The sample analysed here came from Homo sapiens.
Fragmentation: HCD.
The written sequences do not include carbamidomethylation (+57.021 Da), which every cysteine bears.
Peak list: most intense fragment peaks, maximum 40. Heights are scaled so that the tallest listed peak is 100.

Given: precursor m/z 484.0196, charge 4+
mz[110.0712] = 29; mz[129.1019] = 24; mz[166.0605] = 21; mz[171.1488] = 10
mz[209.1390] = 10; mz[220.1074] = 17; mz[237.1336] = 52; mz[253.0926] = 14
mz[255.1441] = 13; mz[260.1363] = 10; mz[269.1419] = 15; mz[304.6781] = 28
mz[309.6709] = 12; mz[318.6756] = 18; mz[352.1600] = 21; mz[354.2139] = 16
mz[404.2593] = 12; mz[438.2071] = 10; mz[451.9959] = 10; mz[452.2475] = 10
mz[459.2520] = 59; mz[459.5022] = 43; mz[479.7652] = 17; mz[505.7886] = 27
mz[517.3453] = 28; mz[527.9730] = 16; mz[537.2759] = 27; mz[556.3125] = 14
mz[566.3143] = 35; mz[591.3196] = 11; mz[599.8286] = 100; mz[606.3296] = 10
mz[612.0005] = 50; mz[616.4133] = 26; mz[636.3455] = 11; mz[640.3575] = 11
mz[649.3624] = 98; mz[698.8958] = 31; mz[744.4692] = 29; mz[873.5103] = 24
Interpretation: VHDGKVVSTHEQVLRTK - firm, 99%
Mods: none | Theoretical neutral mass: 1932.0541 Da | Precursor error: -2.5 ppm | Cleavages seen: 13 of 16 | Protein's organism: Homo sapiens | Stretches of unproven order: G4-K5, R15-K17
Peaks accounted for: {"404.26": "y3", "517.35": "y4", "616.41": "y5", "744.47": "y6", "873.51": "y7", "505.79": "y8(2+)", "556.31": "y9(2+)", "599.83": "y10(2+)", "649.36": "y11(2+)", "698.90": "y12(2+)", "527.97": "y14(3+)", "566.31": "y15(3+)", "612.00": "y16(3+)", "459.25": "y16(4+)", "237.13": "b2", "352.16": "b3", "537.28": "b5", "269.14": "b5(2+)", "636.35": "b6", "318.68": "b6(2+)", "129.10": "y1-H2O", "591.32": "y10-NH3(2+)", "640.36": "y11-H2O(2+)", "260.14": "b5-H2O(2+)", "309.67": "b6-H2O(2+)", "209.14": "a2", "479.77": "precursor-NH3(4+)", "253.09": "internal HD", "438.21": "internal HDGK", "110.07": "H immonium", "459.50": "y16(4+) isotope"}